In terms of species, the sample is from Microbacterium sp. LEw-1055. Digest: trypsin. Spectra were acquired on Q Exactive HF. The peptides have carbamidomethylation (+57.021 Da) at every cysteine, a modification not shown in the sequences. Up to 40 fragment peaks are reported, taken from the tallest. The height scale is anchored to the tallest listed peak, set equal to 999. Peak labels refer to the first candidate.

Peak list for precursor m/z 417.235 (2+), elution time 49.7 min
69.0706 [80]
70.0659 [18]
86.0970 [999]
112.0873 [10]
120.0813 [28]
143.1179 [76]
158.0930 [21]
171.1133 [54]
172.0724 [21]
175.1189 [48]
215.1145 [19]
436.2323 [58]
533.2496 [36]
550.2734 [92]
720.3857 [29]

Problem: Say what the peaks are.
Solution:
| m/z | ion |
|---|---|
| 175.1189 | y(1) |
| 436.2323 | y(4) |
| 550.2734 | y(5) |
| 720.3857 | y(7) |
| 171.1133 | b(2) |
| 158.0930 | y(1)-NH3 |
| 215.1145 | y(2)-NH3 |
| 533.2496 | y(5)-NH3 |
| 143.1179 | a(2) |
| 172.0724 | internal NG |
| 86.0970 | imm(L/I) |
| 112.0873 | imm(R-NH3) |
| 120.0813 | imm(F) |

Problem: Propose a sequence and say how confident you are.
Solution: IGINGFGR, confident

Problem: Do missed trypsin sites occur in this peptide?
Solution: Missed cleavages: none.

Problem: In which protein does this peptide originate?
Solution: Glyceraldehyde-3-phosphate dehydrogenase (gap, A0A2T7WJL7, Microbacterium testaceum), residues 5 to 12; the same sequence is also encoded elsewhere (other genes: 4).

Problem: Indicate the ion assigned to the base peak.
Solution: At m/z 86.0970: imm(L/I), corresponding to the immonium ion of leucine or isoleucine.